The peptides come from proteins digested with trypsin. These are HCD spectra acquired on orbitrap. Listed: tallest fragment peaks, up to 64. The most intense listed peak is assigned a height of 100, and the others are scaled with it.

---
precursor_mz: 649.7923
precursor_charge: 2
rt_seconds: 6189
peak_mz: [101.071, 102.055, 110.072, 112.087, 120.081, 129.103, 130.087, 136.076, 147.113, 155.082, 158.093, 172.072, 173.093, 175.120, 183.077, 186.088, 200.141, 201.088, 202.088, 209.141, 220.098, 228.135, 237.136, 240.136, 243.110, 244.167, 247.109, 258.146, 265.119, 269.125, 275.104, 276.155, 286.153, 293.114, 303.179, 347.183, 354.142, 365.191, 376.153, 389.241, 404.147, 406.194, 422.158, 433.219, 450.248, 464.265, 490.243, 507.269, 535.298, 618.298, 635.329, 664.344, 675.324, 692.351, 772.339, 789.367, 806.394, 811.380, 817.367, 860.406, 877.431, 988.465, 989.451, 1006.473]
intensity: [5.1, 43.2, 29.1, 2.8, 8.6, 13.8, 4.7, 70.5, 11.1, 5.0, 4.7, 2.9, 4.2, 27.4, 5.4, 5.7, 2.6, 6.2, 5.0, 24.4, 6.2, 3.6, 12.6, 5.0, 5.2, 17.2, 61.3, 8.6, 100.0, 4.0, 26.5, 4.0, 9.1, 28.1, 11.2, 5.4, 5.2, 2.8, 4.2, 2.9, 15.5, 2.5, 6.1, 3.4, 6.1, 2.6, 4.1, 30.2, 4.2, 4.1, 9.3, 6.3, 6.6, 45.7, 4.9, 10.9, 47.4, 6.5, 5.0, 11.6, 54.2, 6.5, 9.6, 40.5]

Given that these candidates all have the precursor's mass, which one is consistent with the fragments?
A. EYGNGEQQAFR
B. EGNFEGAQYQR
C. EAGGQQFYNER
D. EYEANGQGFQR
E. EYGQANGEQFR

D

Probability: 0.99
Peak identities: Q immonium at 101.071; a1 at 102.055; R-NH3 immonium at 112.087; F immonium at 120.081; Y immonium at 136.076; y1-NH3 at 158.093; int NG at 172.072; int EA-CO at 173.093; y1 at 175.120; int EA-H2O at 183.077; int AN at 186.088; int EA at 201.088; int ANG at 243.110; a2 at 265.119; b2-H2O at 275.104; y2-NH3 at 286.153; b2 at 293.114; y2 at 303.179; b3-H2O at 404.147; b3 at 422.158; y3-NH3 at 433.219; y3 at 450.248; y4-NH3 at 490.243; y4 at 507.269; y5-NH3 at 618.298; y5 at 635.329; y6-NH3 at 675.324; y6 at 692.351; y7-NH3 at 789.367; y7 at 806.394; y8-NH3 at 860.406; y8 at 877.431; y9-H2O at 988.465; y9-NH3 at 989.451; y9 at 1006.473